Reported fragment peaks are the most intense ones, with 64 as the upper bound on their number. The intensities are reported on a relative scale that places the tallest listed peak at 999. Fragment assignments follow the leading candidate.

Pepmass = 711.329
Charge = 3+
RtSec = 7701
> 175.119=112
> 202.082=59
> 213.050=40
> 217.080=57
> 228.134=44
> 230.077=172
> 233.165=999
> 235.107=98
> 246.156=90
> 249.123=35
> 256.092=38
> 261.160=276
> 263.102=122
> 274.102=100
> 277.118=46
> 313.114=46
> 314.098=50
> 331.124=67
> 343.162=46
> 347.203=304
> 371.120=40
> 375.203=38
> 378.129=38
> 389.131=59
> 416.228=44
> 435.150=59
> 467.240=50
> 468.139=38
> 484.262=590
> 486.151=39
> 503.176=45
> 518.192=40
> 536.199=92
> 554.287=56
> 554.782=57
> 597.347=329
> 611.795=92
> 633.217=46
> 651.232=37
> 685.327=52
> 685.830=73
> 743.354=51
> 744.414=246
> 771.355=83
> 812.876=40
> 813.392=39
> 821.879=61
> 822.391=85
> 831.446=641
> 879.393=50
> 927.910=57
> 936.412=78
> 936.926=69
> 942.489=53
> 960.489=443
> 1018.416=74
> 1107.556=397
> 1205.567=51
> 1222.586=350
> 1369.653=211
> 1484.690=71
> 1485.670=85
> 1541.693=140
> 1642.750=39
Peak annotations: 175.12: y1 +R | 246.16: y2 +A | 347.20: y3 +T | 484.26: y4 +H | 597.35: y5 +I | 744.41: y6 +F | 831.45: y7 +S | 416.23: y7++ | 960.49: y8 +E | 1107.56: y9 +F | 554.29: y9++ | 1222.59: y10 +D | 611.80: y10++ | 1369.65: y11 +F | 685.33: y11++ | 1484.69: y12 +D | 1541.69: y13 +G | 771.36: y13++ | 1642.75: y14 +T | 821.88: y14++ | 879.39: y15++ +D | 936.41: y16++ +N | 261.16: b2 +FL | 375.20: b3 +N | 467.24: y4-NH3 | 1205.57: y10-NH3 | 812.88: y14-H2O++ | 233.17: a2 | 202.08: internal ND-CO | 217.08: internal DT | 228.13: internal LN | 230.08: internal ND | 235.11: internal SF | 249.12: internal FE-CO | 256.09: internal DTG-H2O | 263.10: internal DF | 274.10: internal DTG | 277.12: internal FE | 313.11: internal NDT-H2O | 331.12: internal NDT | 343.16: internal LND | 378.13: internal DFD | 389.13: internal DTGD | 435.15: internal GDFD | 685.83: y11++ M+1
Candidate sequences: {"FLNDTGDFDFESFIHTAR": 0.99}
Mods: none
Molecular formula: C97H134N24O31
Theoretical neutral mass: 2130.9647 Da
Bonds covered: 16 of 17
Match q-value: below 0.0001
From protein: Vitamin B12-dependent ribonucleotide reductase (nrdJ, Q6MNP6)
Protein positions: 399-416
Organism: Bdellovibrio bacteriovorus
Order not shown by the fragments: F1-L2

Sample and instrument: Experimental condition: organism: Bdellovibrio bacteriovorus; material: cells; extract: whole cell extract; method: Q Exactive, HCD, 120 min gradient. Digested with trypsin. Fragmentation by HCD.